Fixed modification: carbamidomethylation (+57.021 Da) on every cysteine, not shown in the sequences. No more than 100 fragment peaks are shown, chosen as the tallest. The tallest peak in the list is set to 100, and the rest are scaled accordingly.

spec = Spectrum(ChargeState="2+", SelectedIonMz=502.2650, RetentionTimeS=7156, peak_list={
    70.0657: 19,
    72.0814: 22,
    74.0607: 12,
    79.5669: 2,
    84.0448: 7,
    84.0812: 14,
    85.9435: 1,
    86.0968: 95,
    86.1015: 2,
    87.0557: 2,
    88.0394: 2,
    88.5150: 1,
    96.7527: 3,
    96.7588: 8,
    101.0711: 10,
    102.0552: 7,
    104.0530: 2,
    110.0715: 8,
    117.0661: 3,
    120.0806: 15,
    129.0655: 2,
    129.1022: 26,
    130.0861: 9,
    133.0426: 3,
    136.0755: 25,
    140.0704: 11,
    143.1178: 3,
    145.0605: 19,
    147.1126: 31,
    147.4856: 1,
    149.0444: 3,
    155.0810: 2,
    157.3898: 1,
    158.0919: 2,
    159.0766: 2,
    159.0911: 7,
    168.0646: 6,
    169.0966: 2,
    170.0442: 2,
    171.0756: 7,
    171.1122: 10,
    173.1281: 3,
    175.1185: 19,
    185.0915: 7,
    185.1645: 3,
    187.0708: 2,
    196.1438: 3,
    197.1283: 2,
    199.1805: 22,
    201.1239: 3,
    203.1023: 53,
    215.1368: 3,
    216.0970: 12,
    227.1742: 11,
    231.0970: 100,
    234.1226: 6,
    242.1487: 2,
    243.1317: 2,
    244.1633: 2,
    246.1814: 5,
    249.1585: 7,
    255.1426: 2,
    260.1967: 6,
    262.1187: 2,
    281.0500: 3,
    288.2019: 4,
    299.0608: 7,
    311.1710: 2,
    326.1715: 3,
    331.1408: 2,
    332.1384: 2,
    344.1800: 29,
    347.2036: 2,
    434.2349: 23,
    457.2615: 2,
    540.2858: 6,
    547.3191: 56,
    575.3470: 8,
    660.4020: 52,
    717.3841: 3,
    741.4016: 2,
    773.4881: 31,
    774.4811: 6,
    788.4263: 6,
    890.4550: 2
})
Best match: SGAAGDVWLK
Confidence: 0.95
Modifications: none; Theoretical neutral mass: 1002.5134 Da; Error: +2.0 ppm; Bonds covered: 5 of 9; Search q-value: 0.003; Residues the ladder does not order: S1-G2, G5-W8
Fragment assignments:
mz,ion
86.0968,immonium L/I
147.1126,y1
129.1022,y1-H2O
72.0814,immonium V
145.0605,b2
84.0812,immonium K-NH3
216.0970,b3
130.0861,y1-NH3
159.0911,immonium W
260.1967,y2
788.4263,y7
117.0661,a2
717.3841,y6
88.0394,immonium D
Further peaks fit a co-eluting peptide: TEIIISATR, charge 2, m/z 502.29; its peaks: y1 175.1185, b2 231.0970, b3 344.1800, y3 347.2036, y4 434.2349, b4 457.2615, y5 547.3191, y6 660.4020, y7 773.4881

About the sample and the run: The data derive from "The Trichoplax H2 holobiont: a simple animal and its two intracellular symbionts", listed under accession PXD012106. Sample organism: Trichoplax sp. H2. Experimental condition: material: whole animals. Protease: trypsin. Recorded with HCD fragmentation (instrument: Q Exactive).